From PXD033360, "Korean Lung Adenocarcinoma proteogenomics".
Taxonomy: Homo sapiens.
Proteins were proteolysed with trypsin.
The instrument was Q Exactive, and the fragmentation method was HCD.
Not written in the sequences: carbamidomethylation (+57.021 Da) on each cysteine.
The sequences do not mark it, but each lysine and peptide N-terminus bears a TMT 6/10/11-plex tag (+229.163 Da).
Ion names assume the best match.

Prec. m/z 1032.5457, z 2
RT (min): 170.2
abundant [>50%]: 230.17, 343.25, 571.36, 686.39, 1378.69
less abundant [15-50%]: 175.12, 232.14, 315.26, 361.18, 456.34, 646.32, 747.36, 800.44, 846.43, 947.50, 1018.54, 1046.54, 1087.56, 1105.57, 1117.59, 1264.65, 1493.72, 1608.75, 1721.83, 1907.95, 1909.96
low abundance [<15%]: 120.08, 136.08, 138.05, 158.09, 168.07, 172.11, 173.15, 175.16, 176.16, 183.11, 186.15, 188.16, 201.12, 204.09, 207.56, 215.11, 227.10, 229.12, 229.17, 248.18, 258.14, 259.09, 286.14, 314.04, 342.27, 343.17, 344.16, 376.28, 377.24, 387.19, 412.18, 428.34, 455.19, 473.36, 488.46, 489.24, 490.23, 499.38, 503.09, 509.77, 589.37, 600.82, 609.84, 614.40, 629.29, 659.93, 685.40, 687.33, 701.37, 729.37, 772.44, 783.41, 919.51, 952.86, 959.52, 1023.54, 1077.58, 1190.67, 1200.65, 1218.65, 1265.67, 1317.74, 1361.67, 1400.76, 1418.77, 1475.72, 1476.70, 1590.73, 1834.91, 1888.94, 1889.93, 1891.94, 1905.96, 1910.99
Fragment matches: imm(F) = 120.08; y1-NH3 = 158.09; y1 = 175.12; SI-H2O internal = 183.11; SI internal = 201.12; y2-NH3 = 215.11; LD internal = 229.12; whole tag = 230.17; y2 = 232.14; VTG internal = 258.14; EE internal = 259.09; GVE internal = 286.14; a1 = 315.26; y3-H2O = 343.17; b1 = 343.25; y3-NH3 = 344.16; y3 = 361.18; TGVE internal = 387.19; a2 = 428.34; b2 = 456.34; y4 = 490.23; b3 = 571.36; y6-NH3 = 629.29; y6 = 646.32; b4 = 686.39; y7 = 747.36; a5 = 772.44; b5-NH3 = 783.41; b5 = 800.44; y8 = 846.43; a6 = 919.51; b6 = 947.50; y9 = 959.52; b7 = 1018.54; precursor-H2O(2+) = 1023.54; y10 = 1046.54; a8 = 1077.58; b8-H2O = 1087.56; b8 = 1105.57; y11 = 1117.59; b9-H2O = 1200.65; b9 = 1218.65; y12 = 1264.65; y13-NH3 = 1361.67; y13 = 1378.69; b11-H2O = 1400.76; b11 = 1418.77; y14-H2O = 1475.72; y14-NH3 = 1476.70; y14 = 1493.72; y15-H2O = 1590.73; y15 = 1608.75; y16 = 1721.83
Best candidate: LLDDNFASIVTGVEEGR
P(correct): 0.99
Modified residues: only the fixed ones
Monoisotopic mass: 2063.0738 Da
Error: +1.5 ppm
Matched intensity: 81%
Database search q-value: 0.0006
Cleavage: one end was not made by the enzyme